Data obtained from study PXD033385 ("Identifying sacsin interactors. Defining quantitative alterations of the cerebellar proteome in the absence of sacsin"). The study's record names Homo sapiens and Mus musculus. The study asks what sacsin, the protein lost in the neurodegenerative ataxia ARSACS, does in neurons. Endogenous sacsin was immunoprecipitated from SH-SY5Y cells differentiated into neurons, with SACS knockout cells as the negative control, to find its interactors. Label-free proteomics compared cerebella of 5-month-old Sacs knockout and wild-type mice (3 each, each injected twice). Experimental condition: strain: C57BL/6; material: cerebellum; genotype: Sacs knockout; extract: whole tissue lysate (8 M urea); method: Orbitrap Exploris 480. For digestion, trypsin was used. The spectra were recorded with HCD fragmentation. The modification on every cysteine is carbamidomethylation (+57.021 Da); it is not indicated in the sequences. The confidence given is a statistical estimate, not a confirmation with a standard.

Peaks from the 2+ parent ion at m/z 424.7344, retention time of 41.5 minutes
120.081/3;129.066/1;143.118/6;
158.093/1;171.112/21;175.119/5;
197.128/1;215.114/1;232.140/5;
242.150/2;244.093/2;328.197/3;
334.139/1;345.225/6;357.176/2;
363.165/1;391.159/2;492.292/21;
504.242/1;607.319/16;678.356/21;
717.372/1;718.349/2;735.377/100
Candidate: IGADFLGR (confident)
Mods: none
Elemental formula: C38H61N11O11
Monoisotopic mass: 847.4552 Da
Error: -1.1 ppm
Cleavages seen: 7 of 7
Identified fragments:
mz,ion
120.081,immonium F
129.066,internal GA
143.118,a2
158.093,y1-NH3
171.112,b2
175.119,y1
215.114,y2-NH3
232.140,y2
242.150,b3
244.093,internal GAD
328.197,y3-NH3
334.139,internal ADF
345.225,y3
357.176,b4
391.159,internal GADF
492.292,y4
504.242,b5
607.319,y5
678.356,y6
717.372,y7-H2O
718.349,y7-NH3
735.377,y7